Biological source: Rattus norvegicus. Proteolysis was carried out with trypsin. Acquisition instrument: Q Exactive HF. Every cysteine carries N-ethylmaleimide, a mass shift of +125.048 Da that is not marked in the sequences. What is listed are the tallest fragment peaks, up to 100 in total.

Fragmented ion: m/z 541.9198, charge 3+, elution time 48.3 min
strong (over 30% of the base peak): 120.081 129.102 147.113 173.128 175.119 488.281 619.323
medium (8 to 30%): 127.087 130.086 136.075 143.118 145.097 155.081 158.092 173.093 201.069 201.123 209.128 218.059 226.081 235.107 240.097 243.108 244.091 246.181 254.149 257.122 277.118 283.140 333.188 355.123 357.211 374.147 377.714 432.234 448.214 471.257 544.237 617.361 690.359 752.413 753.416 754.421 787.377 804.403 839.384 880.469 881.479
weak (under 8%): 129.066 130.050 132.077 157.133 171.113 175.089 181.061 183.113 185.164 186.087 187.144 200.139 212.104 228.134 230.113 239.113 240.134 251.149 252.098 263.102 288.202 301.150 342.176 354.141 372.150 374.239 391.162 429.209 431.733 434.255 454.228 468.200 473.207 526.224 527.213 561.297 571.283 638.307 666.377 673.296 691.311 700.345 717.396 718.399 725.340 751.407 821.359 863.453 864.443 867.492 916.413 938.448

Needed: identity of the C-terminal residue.
Lysine (K)

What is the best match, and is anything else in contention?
{"ATQQDFENAMNQVK": "almost certain, 99%"}

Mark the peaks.
y1	147.113
y2	246.181
y3	374.239
y4	488.281
y5	619.323
y6	690.359
y7	804.403
b2	173.093
b3	301.150
b4	429.209
b5	544.237
y1-18	129.102
y1-17	130.086
y3-17	357.211
y4-17	471.257
y7-17	787.377
y8-17	916.413
b2-18	155.081
b3-18	283.140
b5-18	526.224
b5-17	527.213
b6-18	673.296
a2	145.097
int. NQV	342.176
int. QQD	372.150
int. MNQ	374.147
int. QDF	391.162
immonium F	120.081

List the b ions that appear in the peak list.
b2, b3, b4 and b5.

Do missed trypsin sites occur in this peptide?
None.

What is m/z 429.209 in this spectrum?
At m/z 429.209: b4, corresponding to the first 4 residues (ATQQ), charge 1+.

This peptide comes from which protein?
Enoyl-CoA delta isomerase 2 (Eci2, Q5XIC0), residues 36 to 49.